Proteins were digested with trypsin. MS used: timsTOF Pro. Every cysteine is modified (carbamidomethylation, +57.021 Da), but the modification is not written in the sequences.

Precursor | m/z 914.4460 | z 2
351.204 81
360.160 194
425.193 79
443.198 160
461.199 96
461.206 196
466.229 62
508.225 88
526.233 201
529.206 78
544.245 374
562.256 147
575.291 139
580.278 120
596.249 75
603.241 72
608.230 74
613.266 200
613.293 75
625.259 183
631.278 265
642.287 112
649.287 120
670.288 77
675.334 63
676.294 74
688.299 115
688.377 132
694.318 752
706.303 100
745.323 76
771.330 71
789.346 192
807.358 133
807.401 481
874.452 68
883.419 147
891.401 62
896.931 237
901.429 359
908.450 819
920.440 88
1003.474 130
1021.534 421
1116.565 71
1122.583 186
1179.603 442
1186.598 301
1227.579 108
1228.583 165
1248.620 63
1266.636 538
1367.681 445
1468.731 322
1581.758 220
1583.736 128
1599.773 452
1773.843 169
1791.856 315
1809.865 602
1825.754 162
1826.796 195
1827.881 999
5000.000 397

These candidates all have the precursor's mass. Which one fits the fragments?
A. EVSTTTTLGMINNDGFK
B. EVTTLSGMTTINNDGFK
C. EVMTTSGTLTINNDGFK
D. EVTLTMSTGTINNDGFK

Result: C, EVMTTSGTLTINNDGFK. Per candidate, the matched b and y ions number 7 for A, 9 for B, 21 for C and 10 for D.

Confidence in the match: 0.99
Fragment matches:
351.20,y3
466.23,y4
580.28,y5
694.32,y6
807.40,y7
908.45,y8
1021.53,y9
1122.58,y10
1179.60,y11
1266.64,y12
1367.68,y13
1468.73,y14
1599.77,y15
360.16,b3
461.21,b4
562.26,b5
649.29,b6
706.30,b7
807.36,b8
920.44,b9
1248.62,b12
675.33,y13-H2O++
1581.76,y15-H2O
443.20,b4-H2O
544.25,b5-H2O
631.28,b6-H2O
688.30,b7-H2O
789.35,b8-H2O
1003.47,b10-H2O
1116.57,b11-H2O
1827.88,parent